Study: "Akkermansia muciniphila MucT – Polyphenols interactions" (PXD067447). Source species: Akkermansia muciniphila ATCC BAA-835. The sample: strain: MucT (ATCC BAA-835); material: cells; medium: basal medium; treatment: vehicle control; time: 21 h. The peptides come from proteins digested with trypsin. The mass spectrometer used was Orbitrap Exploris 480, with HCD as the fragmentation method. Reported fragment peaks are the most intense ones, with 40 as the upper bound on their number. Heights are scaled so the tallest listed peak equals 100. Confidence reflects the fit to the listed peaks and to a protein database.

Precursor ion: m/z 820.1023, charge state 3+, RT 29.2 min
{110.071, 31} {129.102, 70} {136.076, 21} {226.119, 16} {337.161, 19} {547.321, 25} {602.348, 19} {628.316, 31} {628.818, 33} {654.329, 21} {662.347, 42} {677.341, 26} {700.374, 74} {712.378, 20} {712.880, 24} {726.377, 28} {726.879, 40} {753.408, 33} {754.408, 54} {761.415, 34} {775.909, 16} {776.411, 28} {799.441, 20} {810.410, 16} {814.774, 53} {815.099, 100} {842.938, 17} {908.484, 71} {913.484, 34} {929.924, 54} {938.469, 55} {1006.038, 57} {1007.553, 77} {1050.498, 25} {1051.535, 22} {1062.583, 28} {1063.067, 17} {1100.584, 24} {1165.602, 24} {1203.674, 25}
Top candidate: MKKDIHPQYNPVVFVDITTGR
Probability correct: 90%
Formula: C111H176N30O31S
Monoisotopic mass: 2457.2838 Da
Explained intensity: 38%
Bonds covered: 7 of 20
Species: Akkermansia muciniphila
Ion assignments:
1007.553 → y9+
908.484 → y8+
662.347 → y6+
726.879 → b12++ 13C
761.415 → y7+
753.408 → b6+
628.818 → b10++ 13C
628.316 → b10++
110.071 → H immonium
776.411 → b13++ 13C
726.377 → b12++
1203.674 → y11+
547.321 → y5+
136.076 → Y immonium
775.909 → b13++